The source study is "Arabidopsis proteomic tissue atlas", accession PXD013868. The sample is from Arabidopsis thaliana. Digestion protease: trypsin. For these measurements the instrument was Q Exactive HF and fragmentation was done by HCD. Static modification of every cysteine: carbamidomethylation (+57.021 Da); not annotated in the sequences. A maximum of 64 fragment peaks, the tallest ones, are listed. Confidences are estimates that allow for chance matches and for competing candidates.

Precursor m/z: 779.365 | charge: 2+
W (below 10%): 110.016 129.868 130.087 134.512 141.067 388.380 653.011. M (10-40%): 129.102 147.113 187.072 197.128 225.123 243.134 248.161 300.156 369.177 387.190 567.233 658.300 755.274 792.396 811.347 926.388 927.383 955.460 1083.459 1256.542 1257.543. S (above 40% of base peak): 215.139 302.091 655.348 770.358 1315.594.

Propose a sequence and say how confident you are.
ELGSSEYHPYFTK
Estimated probability: 99%

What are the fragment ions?
  129.10 y1-H2O
  130.09 y1-NH3
  147.11 y1
  215.14 a2
  225.12 b2-H2O
  243.13 b2
  248.16 y2
  300.16 b3
  369.18 b4-H2O
  387.19 b4
  655.35 y5
  658.30 y11^2
  770.36 precursor-H2O^2
  792.40 y6
  955.46 y7
  1315.59 y11

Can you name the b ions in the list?
b2, b3 and b4.

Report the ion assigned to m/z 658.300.
Ion: y11^2. m/z: 658.300. Corresponds to the last 11 residues (GSSEYHPYFTK), charge 2+.

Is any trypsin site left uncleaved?
Zero.